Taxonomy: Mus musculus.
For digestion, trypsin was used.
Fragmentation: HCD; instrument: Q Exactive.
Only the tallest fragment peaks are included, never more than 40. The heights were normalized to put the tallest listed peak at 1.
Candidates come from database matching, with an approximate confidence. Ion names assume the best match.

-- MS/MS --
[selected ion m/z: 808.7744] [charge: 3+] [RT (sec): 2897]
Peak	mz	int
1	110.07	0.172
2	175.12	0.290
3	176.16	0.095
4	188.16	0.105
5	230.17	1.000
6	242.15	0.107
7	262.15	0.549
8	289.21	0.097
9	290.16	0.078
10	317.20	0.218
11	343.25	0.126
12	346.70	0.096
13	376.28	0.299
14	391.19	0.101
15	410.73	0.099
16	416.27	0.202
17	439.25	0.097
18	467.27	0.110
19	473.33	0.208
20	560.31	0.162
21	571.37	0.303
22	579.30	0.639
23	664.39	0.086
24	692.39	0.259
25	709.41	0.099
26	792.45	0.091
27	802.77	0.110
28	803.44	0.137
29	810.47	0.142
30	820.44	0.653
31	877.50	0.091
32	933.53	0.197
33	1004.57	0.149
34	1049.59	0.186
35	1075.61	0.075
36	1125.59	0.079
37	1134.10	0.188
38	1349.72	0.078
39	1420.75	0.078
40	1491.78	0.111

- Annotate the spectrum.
  175.12 y1 +R
262.15 y2 +S
391.19 y3 +E
877.50 y5 +K[TMT6plex]E
439.25 y5²⁺
560.31 y7²⁺ +LE
1349.72 y9 +TE
1420.75 y10 +A
1491.78 y11 +A
317.20 b1 +[TMT6plex]-S
416.27 b2 +V
579.30 b3 +M[Dioxidation]
692.39 b4 +L
820.44 b5 +Q
933.53 b6 +I
1004.57 b7 +A
1075.61 b8 +A
289.21 a1
664.39 a4
792.45 a5
802.77 precursor-H2O³⁺
242.15 int. LQ
230.17 cleaved tag

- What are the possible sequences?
  [TMT6plex]-SVM[Dioxidation]LQIAATELEK[TMT6plex]EESR, 90%

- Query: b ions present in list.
  b1, b2, b3, b4, b5, b6, b7 and b8.